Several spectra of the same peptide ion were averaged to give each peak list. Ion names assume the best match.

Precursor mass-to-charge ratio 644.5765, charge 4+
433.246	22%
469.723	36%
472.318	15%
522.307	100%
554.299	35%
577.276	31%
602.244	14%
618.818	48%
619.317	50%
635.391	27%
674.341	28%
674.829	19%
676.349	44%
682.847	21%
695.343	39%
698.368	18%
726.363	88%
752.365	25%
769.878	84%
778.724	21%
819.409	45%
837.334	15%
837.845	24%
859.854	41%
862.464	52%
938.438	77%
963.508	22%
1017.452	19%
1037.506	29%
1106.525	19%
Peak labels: y4 at 522.31; y5 +I at 635.39; y9(2+) at 554.30; y10(2+) +E at 618.82; y11(2+) +Q at 682.85; y12(2+) +S at 726.36; y13(2+) +S at 769.88; y14(2+) +V at 819.41; b5 at 577.28; b6 +V at 676.35; b8 +FD at 938.44; b8(2+) at 469.72; b9 +V at 1037.51; b10-H2O at 1106.53; internal-PHVV at 433.25; internal-PHVVFD at 695.34; y10(2+) 13C at 619.32
Candidate: GWPHVVFDVSSQETSFHIPLHR [0.90]
Modifications: none; Elemental formula: C119H171N33O32; Calculated monoisotopic mass: 2574.2768 Da; Share of listed intensity explained: 72%; Order taken from the database: G1-V5, F7-D8, T14-H17, P19-R22

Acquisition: The sample is from Zea mays. Fragmentation = CID.